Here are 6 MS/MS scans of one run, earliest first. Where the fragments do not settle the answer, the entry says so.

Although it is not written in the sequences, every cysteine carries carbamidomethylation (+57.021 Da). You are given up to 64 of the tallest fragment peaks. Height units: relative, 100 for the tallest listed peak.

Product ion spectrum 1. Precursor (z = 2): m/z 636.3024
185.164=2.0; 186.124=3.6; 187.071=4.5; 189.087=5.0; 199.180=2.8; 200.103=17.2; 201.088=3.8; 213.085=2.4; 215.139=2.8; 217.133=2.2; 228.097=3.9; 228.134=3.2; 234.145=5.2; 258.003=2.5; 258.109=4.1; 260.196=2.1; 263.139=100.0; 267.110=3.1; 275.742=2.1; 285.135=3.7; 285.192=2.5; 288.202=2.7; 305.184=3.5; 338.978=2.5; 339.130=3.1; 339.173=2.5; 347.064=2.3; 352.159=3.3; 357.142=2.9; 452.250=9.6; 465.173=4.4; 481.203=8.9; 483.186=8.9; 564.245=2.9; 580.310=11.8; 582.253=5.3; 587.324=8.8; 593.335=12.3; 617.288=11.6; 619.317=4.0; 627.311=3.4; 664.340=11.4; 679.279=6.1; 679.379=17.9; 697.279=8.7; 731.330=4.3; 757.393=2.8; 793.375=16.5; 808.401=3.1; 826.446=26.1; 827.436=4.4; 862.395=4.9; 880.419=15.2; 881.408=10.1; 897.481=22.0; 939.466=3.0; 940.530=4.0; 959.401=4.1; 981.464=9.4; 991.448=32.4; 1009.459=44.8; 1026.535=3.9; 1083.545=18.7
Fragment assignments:
189.087: b2
228.097: b3-H2O
357.142: b4-H2O
808.401: y7-H2O
880.419: y8-NH3
1009.459: y9-NH3
What it could be:
1. STGEAFVQFASQ: 0.60
2. anything else: 0.40

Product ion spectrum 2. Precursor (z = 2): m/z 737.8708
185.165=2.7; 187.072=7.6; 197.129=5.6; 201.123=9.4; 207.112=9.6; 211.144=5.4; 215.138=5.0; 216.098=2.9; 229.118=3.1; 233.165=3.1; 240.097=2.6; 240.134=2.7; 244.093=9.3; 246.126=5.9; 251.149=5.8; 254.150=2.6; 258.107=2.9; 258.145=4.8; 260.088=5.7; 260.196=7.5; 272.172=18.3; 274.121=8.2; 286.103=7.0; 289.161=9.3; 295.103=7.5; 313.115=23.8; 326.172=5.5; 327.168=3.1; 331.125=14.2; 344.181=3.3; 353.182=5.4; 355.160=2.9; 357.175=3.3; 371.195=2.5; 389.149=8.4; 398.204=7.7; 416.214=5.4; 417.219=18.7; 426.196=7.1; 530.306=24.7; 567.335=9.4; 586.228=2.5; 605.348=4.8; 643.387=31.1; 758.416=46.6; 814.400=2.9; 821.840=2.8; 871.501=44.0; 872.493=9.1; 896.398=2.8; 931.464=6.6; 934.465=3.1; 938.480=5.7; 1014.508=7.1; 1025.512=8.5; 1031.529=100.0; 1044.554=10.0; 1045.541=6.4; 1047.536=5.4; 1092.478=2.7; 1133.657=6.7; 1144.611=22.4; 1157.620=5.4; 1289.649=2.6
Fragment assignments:
187.072: b2
201.123: SI internal
216.098: a3
229.118: LD internal
240.134: GSI-H2O internal
244.093: b3
246.126: IC-CO internal
258.145: GSI internal
260.088: DGS internal
274.121: IC internal
289.161: y2
313.115: b4-H2O
331.125: b4
371.195: y6-NH3++
389.149: CLD internal
417.219: y3
426.196: b5-H2O
530.306: y4
586.228: b6-H2O
643.387: y5
758.416: y6
871.501: y7
1014.508: y8-NH3
1031.529: y8
1144.611: y9
What it could be:
1. ADGSICLDILQNR: 0.99
Precursor error: +1.7 ppm | Bonds covered: 10 of 12

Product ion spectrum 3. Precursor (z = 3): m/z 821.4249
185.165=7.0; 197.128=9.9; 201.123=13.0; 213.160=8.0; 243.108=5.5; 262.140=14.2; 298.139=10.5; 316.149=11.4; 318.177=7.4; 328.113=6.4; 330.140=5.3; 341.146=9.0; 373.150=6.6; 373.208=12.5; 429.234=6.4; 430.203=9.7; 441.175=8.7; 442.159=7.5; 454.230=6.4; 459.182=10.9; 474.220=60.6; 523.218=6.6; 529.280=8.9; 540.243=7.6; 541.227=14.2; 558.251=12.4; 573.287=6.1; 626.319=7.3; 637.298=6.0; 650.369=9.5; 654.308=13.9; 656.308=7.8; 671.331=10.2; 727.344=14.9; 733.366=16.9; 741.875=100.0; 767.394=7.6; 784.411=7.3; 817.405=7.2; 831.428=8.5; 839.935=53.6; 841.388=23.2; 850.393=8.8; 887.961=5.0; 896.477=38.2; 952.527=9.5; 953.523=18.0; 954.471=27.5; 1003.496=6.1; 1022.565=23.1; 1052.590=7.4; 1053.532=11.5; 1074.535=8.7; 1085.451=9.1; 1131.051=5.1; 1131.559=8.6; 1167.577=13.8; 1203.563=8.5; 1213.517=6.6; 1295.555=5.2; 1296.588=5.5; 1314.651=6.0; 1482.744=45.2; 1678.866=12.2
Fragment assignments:
185.165: VI-CO internal
197.128: PV internal
213.160: VI internal
243.108: b3
298.139: SEV-H2O internal
316.149: SEV internal
318.177: y3
330.140: b4
429.234: SEVI internal
441.175: b5-H2O
442.159: b5-NH3
459.182: b5
540.243: b6-H2O
541.227: b6-NH3
558.251: b6
654.308: b7-NH3
671.331: b7
727.344: y8
733.366: y15-NH3++
741.875: y15++
767.394: b8-NH3
784.411: b8
831.428: y17-NH3++
839.935: y17++
841.388: y9
887.961: y18-NH3++
896.477: y18++
954.471: y10
1053.532: y11
1167.577: y12
1314.651: y13
1482.744: y15
1678.866: y17
What it could be:
1. AGNSEVILPVPAFNVINGGSHAGNK: 0.90
Precursor error: -7.5 ppm | Bonds covered: 14 of 24 | Protein's organism: Homo sapiens

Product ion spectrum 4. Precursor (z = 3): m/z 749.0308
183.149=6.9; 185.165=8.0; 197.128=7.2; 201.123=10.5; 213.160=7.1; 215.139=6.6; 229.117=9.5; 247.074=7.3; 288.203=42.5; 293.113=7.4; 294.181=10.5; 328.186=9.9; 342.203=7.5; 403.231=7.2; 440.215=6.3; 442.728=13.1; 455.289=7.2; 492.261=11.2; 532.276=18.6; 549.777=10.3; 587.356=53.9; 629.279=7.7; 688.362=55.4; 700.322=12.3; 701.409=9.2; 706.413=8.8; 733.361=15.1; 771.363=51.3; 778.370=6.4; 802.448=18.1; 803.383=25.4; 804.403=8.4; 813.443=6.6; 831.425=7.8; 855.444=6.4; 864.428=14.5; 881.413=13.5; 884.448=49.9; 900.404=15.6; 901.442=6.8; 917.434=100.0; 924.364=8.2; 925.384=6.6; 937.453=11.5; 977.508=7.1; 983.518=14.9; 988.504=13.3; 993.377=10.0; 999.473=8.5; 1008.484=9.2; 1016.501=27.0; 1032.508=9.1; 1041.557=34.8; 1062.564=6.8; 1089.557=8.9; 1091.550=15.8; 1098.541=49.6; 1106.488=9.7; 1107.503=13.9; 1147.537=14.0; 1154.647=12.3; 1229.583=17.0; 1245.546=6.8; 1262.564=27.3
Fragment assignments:
185.165: LV-CO internal
201.123: VE-CO internal
213.160: LV internal
229.117: VE internal
247.074: DM internal
288.203: y2
328.186: LVD internal
403.231: y3
442.728: b8++
492.261: b9++
532.276: y4
549.777: b10++
688.362: y6
700.322: b6
771.363: b7
803.383: y7
884.448: b8
900.404: y8-NH3
917.434: y8
937.453: y17++
983.518: b9
999.473: y9-NH3
1016.501: y9
1098.541: b10
1147.537: y10
1229.583: b11
1245.546: y11-NH3
1262.564: y11
What it could be:
1. KDQQEAALVDMVNDGVEDLR: 0.99
Precursor error: +0.6 ppm | Bonds covered: 13 of 19 | Protein's organism: Homo sapiens

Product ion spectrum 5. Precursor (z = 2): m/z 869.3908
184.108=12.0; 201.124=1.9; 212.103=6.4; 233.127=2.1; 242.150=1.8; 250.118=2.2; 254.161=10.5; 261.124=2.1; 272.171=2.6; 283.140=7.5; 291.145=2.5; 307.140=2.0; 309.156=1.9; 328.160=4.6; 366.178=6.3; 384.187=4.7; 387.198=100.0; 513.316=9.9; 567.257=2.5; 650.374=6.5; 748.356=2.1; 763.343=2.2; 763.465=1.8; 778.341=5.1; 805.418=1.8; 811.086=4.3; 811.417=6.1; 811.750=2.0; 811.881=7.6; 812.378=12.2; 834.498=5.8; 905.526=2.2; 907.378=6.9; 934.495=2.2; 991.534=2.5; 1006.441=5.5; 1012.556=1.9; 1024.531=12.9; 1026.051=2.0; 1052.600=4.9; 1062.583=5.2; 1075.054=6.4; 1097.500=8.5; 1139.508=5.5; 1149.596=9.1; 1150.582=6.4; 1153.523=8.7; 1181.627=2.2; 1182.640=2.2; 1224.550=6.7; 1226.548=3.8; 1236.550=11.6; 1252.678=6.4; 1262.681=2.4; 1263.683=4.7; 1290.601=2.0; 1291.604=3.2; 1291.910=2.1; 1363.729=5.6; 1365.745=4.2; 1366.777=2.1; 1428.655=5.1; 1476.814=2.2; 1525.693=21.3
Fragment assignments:
184.108: a2
212.103: b2
254.161: PR internal
291.145: b3-H2O
309.156: b3
366.178: b4
387.198: y3
567.257: b6-NH3
763.343: y13++
778.341: y6
811.881: y14++
812.378: y14++ 13C
907.378: y7
1006.441: y8
1153.523: y9
1224.550: y10
1428.655: y12
1525.693: y13
What it could be:
1. NPPGFAFVEFEDPRD with an M+1 precursor: 0.90
Bonds covered: 10 of 14

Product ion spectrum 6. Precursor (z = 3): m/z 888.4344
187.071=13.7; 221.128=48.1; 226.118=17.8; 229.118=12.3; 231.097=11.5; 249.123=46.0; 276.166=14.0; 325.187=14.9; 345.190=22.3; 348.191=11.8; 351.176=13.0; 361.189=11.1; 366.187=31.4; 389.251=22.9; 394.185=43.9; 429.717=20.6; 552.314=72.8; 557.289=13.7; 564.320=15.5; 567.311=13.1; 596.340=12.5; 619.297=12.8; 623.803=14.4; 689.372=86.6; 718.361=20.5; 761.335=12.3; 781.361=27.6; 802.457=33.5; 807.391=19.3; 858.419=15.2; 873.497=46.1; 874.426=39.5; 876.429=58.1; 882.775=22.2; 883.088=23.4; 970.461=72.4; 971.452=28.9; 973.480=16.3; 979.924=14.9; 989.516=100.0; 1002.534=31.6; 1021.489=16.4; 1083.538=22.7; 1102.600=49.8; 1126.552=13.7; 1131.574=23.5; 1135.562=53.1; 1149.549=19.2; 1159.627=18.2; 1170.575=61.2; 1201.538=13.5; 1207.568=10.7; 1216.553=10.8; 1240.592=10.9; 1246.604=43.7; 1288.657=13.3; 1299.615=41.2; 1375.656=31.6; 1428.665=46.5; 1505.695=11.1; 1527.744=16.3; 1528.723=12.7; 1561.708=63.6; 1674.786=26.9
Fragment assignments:
187.071: GE internal
226.118: PQ internal
276.166: y2
325.187: PQV internal
345.190: y5++
351.176: b6-NH3++
366.187: a3
389.251: y3
394.185: b3
429.717: b8-H2O++
552.314: y4
557.289: y9-H2O++
596.340: PQVSAL internal
619.297: b5
623.803: y10++
689.372: y5
718.361: b6
781.361: y13++
802.457: y6
858.419: b8-H2O
873.497: y7
876.429: b8
882.775: precursor-NH3+++
973.480: y17++
989.516: b9
1002.534: y8
1102.600: b10
1126.552: y20-H2O++
1131.574: y9
1135.562: y20++
1159.627: b11
1246.604: y10
1288.657: b12
1375.656: y11
1561.708: y13
1674.786: y14
What it could be:
1. (+43.01)-VNHPQVSALLGEEDEEALHYLTR: 0.90
Precursor error: -6.5 ppm | Bonds covered: 17 of 22 | Protein's organism: Homo sapiens

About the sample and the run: The sample was obtained from Homo sapiens. Recorded for this sample: material: cell lysate tryptic digest; method: 1D RP UHPLC-MS/MS, 240 min gradient. Frag. method: HCD.